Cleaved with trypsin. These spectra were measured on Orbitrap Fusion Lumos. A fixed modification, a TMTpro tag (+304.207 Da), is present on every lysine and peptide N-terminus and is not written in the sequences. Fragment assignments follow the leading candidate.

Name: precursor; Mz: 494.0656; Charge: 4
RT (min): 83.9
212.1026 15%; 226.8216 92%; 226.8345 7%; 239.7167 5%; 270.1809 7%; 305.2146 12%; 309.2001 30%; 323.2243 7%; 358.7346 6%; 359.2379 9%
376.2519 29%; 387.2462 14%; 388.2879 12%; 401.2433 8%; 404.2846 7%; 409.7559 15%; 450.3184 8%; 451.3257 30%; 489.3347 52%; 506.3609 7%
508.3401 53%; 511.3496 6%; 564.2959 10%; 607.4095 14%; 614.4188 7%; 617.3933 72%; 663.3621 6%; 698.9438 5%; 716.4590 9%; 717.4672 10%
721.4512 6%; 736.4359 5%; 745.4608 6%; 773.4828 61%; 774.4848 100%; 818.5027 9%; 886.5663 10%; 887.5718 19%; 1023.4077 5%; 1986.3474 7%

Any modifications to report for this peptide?
No modifications to list.

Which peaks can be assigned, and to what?
int PN = 212.1026 | int VGI = 270.1809 | cleaved tag = 305.2146 | b1 = 376.2519 | y5-NH3++ = 401.2433 | y5++ = 409.7559 | b2 = 489.3347 | y2 = 508.3401 | y3 = 607.4095 | b3 = 617.3933 | b4 = 716.4590 | y4 = 721.4512 | b5 = 773.4828 | y5 = 818.5027 | b6 = 886.5663

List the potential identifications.
ALQVGIVGLPNVGK [confident, 99%]